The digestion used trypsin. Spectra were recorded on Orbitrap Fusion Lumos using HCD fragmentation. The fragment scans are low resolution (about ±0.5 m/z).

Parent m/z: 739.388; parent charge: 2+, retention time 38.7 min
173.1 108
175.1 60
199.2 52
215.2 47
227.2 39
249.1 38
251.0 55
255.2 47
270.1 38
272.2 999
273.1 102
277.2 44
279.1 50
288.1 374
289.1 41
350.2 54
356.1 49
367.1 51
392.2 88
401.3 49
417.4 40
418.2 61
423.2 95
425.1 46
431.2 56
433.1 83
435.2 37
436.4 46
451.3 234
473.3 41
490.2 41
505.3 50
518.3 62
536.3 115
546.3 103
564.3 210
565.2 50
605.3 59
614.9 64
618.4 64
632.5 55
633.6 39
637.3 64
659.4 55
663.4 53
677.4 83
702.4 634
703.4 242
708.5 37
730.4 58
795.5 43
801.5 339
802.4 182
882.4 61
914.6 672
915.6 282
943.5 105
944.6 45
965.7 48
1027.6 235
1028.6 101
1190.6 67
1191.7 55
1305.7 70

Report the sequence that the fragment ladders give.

The neutral mass is 1476.761 Da for the 2+ precursor at m/z 739.388.

y-ion series, C-terminus onward, starting at 19.018 (water plus a proton):
y1 175.1: +156.1 = R
y2 272.2: +97.1 = P
y ion 605.3: +333.1 = possibly F + W, or M(+15.99) + W (order not shown)
y ion 702.4: +97.1 = P
y ion 801.5: +99.1 = V
y ion 914.6: +113.1 = L/I
y ion 1027.6: +113.0 = L/I
y ion 1190.6: +163.0 = Y
y ion 1305.7: +115.1 = D
How far from the last y ion to MH+? 172.1 = possibly A + T, or D + G (order not shown)

b ladder as read from the N-terminus, with a proton (1.007) as the base:
b2 173.1: +172.1 = possibly A + T, or D + G (order not shown)
b3 288.1: +115.0 = D
b4 451.3: +163.2 = Y
b5 564.3: +113.0 = L/I
b6 677.4: +113.1 = L/I
b ion 944.6: +267.2 = an open gap

Across the two ladders, b 944.6 to the complement of y 605.3: 71.1 = A
Across the two ladders, b 944.6 to the complement of y 272.2: 262.0 = possibly D + F, or D + M(+15.99), or M + M, or V + Y (order not shown)

Sequence with mass gaps: [172.1]DYLLVPA[262.0]PR. Read L as L or I.

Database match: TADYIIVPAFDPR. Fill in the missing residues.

172.1: TA, 172.085 by calculation
262.0: FD, 262.095 by calculation
Calculated mass 1476.761 Da; observed 1476.761 Da.

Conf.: 0.99
Marked peaks:
  173.1 b2
  175.1 y1
  255.2 y2-17
  270.1 b3-18
  272.2 y2
  288.1 b3
  392.2 y7-18(2+)
  401.3 y7(2+)
  423.2 a4
  433.1 b4-18
  451.3 b4
  536.3 a5
  546.3 b5-18
  564.3 b5
  565.2 b5 isotope
  605.3 y5
  659.4 b6-18
  677.4 b6
  702.4 y6
  703.4 y6 isotope
  730.4 parent-18(2+)
  801.5 y7
  802.4 y7 isotope
  914.6 y8
  915.6 y8 isotope
  944.6 b9
  1027.6 y9
  1028.6 y9 isotope
  1190.6 y10
  1191.7 y10 isotope
  1305.7 y11